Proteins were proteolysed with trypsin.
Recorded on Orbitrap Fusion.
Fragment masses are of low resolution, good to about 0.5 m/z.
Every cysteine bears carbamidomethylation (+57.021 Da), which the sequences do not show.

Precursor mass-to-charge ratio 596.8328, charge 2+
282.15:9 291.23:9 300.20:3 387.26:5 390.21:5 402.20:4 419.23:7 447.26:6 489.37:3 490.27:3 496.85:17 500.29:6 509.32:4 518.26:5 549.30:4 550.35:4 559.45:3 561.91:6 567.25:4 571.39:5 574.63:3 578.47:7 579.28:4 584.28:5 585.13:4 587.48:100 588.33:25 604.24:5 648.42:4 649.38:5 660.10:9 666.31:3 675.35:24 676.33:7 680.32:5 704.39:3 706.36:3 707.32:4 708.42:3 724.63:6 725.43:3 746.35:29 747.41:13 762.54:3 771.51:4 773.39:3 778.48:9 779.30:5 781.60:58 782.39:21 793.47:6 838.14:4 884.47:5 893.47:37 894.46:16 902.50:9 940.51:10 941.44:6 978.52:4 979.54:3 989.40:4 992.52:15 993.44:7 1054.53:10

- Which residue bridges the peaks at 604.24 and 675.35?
  The distance between the peaks is 71.11, which fits the residue mass of alanine (A), 71.04.

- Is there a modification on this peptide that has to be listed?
  Modifications to report: none.

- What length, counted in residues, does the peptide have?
  Length: 12 residues.

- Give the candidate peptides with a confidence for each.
  LSVFAADVVSGK
Probability: 99%

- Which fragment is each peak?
  282.15 → b3-H2O
291.23 → y3
300.20 → b3
390.21 → y4
419.23 → a4
447.26 → b4
489.37 → y5
496.85 → y10++
500.29 → b5-H2O
518.26 → b5
571.39 → b6-H2O
587.48 → parent-H2O++
604.24 → y6
675.35 → y7
704.39 → b7
746.35 → y8
747.41 → y8 M+1
884.47 → b9-H2O
893.47 → y9
894.46 → y9 M+1
902.50 → b9
992.52 → y10
993.44 → y10 M+1

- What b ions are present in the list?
  b3, b4, b5, b7 and b9.

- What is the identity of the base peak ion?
  It is parent-H2O++ at m/z 587.48: the whole peptide after loss of water.

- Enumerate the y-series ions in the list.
  y3, y4, y5, y6, y7, y8, y9 and y10.

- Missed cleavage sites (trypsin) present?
  Missed sites: 0.